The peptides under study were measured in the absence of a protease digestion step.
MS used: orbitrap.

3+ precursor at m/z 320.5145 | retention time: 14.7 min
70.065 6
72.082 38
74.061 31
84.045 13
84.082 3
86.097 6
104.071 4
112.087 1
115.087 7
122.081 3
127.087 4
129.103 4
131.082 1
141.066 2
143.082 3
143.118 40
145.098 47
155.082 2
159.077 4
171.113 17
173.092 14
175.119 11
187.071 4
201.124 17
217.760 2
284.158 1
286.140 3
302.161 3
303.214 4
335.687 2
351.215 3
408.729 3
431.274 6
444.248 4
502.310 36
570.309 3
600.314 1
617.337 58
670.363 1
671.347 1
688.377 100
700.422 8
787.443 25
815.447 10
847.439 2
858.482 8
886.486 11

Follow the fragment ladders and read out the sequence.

From precursor m/z 320.5145 and charge 3+, the neutral mass comes to 958.522 Da.

In the y series, reading runs from the C-terminus and begins at water plus a proton (19.018):
y1 175.119: +156.101 = R
y2 303.214: +128.095 = K
y3 431.274: +128.060 = Q
y4 502.310: +71.036 = A
y5 617.337: +115.027 = D
y6 688.377: +71.040 = A
y7 787.443: +99.066 = V
y8 858.482: +71.039 = A
Beyond the last y ion, up to the whole peptide (MH+): 101.05 = T

The match is the peptide TAVADAQKR. Its calculated mass is 958.520 Da.

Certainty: 99%
Peak annotations: 72.082: imm. V; 74.061: a1; 84.045: imm. Q-17; 84.082: imm. K-17; 112.087: imm. R-17; 143.118: internal AV-28; 145.098: a2; 155.082: b2-18; 159.077: internal AD-28; 171.113: internal AV; 173.092: b2; 175.119: y1; 187.071: internal AD; 286.140: internal VAD; 303.214: y2; 335.687: y6-18^2; 431.274: y3; 502.310: y4; 600.314: y5-17; 617.337: y5; 670.363: y6-18; 671.347: y6-17; 688.377: y6; 787.443: y7; 858.482: y8